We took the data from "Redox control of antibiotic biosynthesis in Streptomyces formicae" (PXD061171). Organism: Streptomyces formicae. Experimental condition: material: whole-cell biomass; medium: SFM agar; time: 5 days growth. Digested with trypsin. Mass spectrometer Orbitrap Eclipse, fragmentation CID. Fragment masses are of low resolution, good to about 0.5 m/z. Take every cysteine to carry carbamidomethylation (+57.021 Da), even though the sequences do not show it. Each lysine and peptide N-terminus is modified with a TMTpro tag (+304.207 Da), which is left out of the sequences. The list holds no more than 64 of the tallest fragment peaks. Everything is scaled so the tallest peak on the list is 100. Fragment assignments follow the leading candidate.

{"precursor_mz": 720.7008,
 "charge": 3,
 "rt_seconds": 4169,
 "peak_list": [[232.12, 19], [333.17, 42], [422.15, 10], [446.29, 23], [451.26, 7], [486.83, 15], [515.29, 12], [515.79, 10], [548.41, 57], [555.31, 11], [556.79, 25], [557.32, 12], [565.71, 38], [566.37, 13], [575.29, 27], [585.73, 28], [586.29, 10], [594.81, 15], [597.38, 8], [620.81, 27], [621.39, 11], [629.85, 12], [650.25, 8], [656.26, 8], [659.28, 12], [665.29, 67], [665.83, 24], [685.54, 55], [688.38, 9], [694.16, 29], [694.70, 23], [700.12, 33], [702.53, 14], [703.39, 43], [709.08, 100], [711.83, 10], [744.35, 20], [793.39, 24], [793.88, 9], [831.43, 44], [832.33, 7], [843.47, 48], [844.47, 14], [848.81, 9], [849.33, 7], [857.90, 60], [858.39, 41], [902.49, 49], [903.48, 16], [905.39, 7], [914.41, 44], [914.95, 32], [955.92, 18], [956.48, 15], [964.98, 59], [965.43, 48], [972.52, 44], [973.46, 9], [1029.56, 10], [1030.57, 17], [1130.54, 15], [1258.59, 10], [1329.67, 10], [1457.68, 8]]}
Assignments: 232.12 y2 +GR, 333.17 y3 +T, 446.29 y4 +L, 575.29 y5 +E, 703.39 y6 +Q, 831.43 y7 +Q, 902.49 y8 +A, 1030.57 y9 +Q, 515.79 y9^2, 566.37 y10^2 +T, 594.81 y11^2 +G, 659.28 y12^2 +E, 709.08 y13^2 +V, 597.38 b2 +YE, 744.35 b3 +F, 843.47 b4 +V, 972.52 b5 +E, 1029.56 b6 +G, 1130.54 b7 +T, 1258.59 b8 +Q, 629.85 b8^2, 1329.67 b9 +A, 665.29 b9^2, 1457.68 b10 +Q, 793.39 b11^2 +Q, 857.90 b12^2 +E, 914.41 b13^2 +L, 964.98 b14^2 +T, 620.81 b8-H2O^2, 656.26 b9-H2O^2, 905.39 b13-H2O^2, 557.32 y5-H2O or y10-H2O^2, 586.29 y11-NH3^2 or y11-H2O^2, 832.33 y7 isotope, 844.47 b4 isotope, 903.48 y8 isotope, 973.46 b5 isotope
Candidate: YEFVEGTQAQQELTGR (secure)
Mods: only the fixed ones | Chemical formula: C88[13C]7H147N23[15N]2O32 | Theoretical neutral mass: 2159.0820 Da | Bond coverage: 13 of 15 | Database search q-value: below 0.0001 | Observed mass: 2159.081 Da | Residues whose order the peaks leave open: Y1-E2, G15-R16